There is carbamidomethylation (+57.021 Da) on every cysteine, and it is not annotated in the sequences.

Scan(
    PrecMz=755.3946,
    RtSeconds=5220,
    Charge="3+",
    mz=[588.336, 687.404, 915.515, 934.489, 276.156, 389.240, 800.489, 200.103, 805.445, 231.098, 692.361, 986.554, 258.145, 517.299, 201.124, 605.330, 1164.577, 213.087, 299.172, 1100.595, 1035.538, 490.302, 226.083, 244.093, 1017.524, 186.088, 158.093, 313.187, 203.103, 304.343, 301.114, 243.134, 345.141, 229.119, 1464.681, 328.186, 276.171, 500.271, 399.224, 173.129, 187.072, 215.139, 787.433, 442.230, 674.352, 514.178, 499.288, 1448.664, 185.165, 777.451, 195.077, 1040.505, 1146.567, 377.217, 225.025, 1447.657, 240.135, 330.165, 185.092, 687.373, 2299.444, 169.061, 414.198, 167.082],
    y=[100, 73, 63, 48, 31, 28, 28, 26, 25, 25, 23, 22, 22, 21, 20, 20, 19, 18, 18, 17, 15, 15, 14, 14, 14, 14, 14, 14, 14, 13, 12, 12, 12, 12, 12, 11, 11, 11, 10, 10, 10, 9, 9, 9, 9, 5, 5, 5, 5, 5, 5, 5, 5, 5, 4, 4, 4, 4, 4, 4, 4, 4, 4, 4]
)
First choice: KFTIDSLETENADLVAQIEK
Est. probability: 99%
Other contenders: nothing close
Formula: C99H162N24O36
Precursor mass error: +1.6 ppm
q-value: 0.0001
Explained peaks: 276.156: y2+, 389.240: y3+, 517.299: y4+, 588.336: y5+, 687.404: y6+, 800.489: y7+, 915.515: y8+, 986.554: y9+, 1100.595: y10+, 276.171: b2+, 377.217: b3+, 490.302: b4+, 605.330: b5+, 692.361: b6+, 805.445: b7+, 934.489: b8+, 1035.538: b9+, 1164.577: b10+, 1464.681: b13+, 258.145: y2-H2O+, 499.288: y4-H2O+, 500.271: y4-NH3+, 674.352: b6-H2O+, 787.433: b7-H2O+, 1017.524: b9-H2O+, 1146.567: b10-H2O+, 1447.657: b13-NH3+, 777.451: a7+, 158.093: internal NA-CO, 173.129: internal SL-CO, 186.088: internal NA, 187.072: internal AD, 200.103: internal AQ, 201.124: internal SL, 203.103: internal ET-CO, 213.087: internal ET-H2O, 215.139: internal TI, 226.083: internal EN-H2O, 229.119: internal ID, 231.098: internal ET, 243.134: internal LE, 244.093: internal EN, 299.172: internal VAQ, 301.114: internal NAD, 313.187: internal AQI, 328.186: internal DLV, 330.165: internal TID, 345.141: internal TEN, 399.224: internal ADLV, 414.198: internal NADL, 442.230: internal AQIE, 1448.664: b13-NH3+ isotope

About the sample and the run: Proteins were subjected to digestion with trypsin. Recorded on Q Exactive.